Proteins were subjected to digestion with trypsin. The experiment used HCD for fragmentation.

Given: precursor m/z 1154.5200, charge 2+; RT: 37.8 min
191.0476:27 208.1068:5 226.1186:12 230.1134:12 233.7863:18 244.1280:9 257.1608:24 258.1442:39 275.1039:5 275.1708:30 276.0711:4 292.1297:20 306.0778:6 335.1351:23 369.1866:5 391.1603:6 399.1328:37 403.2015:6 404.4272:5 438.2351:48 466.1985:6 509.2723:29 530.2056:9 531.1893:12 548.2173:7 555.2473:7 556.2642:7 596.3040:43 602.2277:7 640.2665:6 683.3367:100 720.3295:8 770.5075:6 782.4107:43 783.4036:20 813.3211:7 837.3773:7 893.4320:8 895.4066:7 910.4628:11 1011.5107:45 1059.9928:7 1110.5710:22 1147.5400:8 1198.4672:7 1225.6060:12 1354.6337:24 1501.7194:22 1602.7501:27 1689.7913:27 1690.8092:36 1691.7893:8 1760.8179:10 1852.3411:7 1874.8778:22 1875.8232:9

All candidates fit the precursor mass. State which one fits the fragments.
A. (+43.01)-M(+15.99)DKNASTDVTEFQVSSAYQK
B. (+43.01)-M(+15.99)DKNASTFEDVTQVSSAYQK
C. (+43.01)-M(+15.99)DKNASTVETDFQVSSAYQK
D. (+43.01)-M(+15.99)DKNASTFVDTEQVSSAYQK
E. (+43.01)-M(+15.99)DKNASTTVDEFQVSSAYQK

B. Per candidate, the matched b and y ions number 15 for A, 20 for B, 15 for C, 16 for D and 15 for E.

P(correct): 0.99
Peak annotations: 191.0476: b1, 230.1134: internal-TQ, 244.1280: internal-DK, 257.1608: y2-H2O, 258.1442: y2-NH3, 275.1708: y2, 292.1297: internal-YQ, 306.0778: b2, 438.2351: y3, 509.2723: y4, 530.2056: b4-H2O, 531.1893: b4-NH3, 548.2173: b4, 596.3040: y5, 602.2277: b5-NH3, 640.2665: b11-H2O²⁺, 683.3367: y6, 782.4107: y7, 893.4320: y8-NH3, 910.4628: y8, 1011.5107: y9, 1110.5710: y10, 1198.4672: b10, 1225.6060: y11, 1354.6337: y12, 1501.7194: y13, 1602.7501: y14, 1689.7913: y15, 1760.8179: y16, 1874.8778: y17